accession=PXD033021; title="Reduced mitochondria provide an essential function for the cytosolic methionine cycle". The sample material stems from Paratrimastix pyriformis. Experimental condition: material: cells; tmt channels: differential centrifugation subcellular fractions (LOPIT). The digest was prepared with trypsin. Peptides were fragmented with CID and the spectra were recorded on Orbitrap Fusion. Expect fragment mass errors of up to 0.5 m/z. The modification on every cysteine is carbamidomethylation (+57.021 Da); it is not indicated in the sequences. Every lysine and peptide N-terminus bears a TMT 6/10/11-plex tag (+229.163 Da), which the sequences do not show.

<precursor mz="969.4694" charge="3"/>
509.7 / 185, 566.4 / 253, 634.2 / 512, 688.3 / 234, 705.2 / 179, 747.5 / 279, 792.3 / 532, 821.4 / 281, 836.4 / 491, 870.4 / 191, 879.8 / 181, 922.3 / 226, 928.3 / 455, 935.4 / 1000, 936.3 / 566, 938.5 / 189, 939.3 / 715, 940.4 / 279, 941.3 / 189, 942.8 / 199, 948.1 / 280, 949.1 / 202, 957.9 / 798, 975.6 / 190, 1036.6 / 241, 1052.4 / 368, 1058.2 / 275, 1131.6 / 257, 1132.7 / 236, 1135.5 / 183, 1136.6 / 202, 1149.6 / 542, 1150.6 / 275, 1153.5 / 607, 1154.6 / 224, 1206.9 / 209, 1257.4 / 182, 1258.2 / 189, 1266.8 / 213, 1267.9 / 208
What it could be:
1. NDYTLVTIGDDGFLTLM[Oxidation]SADNETR	confident
PTMs: oxidation on M17
Precursor error: +0.3 ppm
Matched intensity: 67%
Backbone bonds with an ion: 10 of 23
From protein: Eukaryotic translation initiation factor 5A (PAPYR_5314, A0ABQ8UHU4)
Organism: Paratrimastix pyriformis
Precursor neutral mass: 2905.386 Da
Stretches of unproven order: N1-L5, T7-I8, G9-G12, F13-L14, D20-R24
Peak annotations: 634.2 y5 | 688.3 y6-NH3 | 705.2 y6 | 747.5 b12^2 | 792.3 y7 | 836.4 b5 | 870.4 y16-H2O^2 | 879.8 y16^2 | 922.3 y8-NH3 | 928.3 b15^2 | 935.4 b6 | 936.3 b6 M+1 | 939.3 y8 | 940.4 y8 M+1 | 975.6 b16-H2O^2 | 1052.4 y9 | 1058.2 b17^2 | 1131.6 b8-H2O | 1135.5 y10-H2O | 1149.6 b8 | 1150.6 b8 M+1 | 1153.5 y10 | 1154.6 y10 M+1